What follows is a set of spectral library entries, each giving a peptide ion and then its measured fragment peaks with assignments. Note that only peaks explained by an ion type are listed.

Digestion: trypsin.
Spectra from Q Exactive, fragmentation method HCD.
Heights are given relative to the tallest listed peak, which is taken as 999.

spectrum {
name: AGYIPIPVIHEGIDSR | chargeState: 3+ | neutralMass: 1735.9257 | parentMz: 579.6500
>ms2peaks
- 110.072,91 "imm H"
- 136.076,999 "imm Y"
- 169.134,89 "int(PV-CO)"
- 175.119,129 "y1"
- 183.149,481 "int(IP-CO)"
- 197.128,139 "int(PV)"
- 211.145,209 "int(IP)"
- 262.151,396 "y2"
- 292.130,440 "b3"
- 407.198,88 "y7++"
- 463.739,100 "y8++"
- 561.800,838 "y10++"
- 676.330,126 "y6"
- 813.385,172 "y7"
- 926.471,101 "y8"
- 1122.590,245 "y10"
}
How sure: 0.99